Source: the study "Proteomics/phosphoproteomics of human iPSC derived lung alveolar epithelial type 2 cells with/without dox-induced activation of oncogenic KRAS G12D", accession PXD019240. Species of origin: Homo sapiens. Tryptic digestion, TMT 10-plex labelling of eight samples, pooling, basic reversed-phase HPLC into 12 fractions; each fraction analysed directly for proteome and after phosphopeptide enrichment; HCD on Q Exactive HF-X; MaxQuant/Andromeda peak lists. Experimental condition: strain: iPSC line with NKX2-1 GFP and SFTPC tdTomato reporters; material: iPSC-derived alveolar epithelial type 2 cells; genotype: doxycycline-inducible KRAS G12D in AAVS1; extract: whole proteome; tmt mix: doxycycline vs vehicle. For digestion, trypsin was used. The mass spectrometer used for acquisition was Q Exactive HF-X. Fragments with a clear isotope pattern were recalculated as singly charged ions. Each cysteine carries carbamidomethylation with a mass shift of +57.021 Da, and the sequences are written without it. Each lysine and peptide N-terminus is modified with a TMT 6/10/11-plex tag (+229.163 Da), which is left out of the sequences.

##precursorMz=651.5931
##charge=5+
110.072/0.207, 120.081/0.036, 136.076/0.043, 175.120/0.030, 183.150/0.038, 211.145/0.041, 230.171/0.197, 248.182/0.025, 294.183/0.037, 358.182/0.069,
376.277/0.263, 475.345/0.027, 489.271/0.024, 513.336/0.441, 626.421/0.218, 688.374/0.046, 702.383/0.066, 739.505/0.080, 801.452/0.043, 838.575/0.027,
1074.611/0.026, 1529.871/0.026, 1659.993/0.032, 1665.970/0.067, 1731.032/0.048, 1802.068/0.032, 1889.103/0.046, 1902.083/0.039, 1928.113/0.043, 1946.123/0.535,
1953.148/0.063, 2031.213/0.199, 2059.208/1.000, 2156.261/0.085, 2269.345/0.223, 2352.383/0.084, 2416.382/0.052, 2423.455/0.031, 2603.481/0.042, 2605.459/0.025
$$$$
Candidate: TLEDGKKEAAASGLPLM(+15.99)VIIHK
ID confidence: 99%
Also possible: none close
PTMs: oxidation on M17
Matched intensity: 86%
Bond coverage: 14 of 21
Observed mass: 3252.929 Da
Identified fragments: b14 2059.21; b13 1946.12; y2 513.34; y1 376.28; b16 2269.35; y3 626.42; Imm-H 110.07; a14 2031.21; intact tag 230.17; b15 2156.26; b17-CH4SO 2352.38; y4 739.51; int PLM(+15.99) 358.18; b17 2416.38; b10 1731.03; b12 1889.10; b4 688.37; b13-H2O 1928.11; int LP 211.15; int LP-CO 183.15; b11 1802.07; b9 1659.99; y5 838.58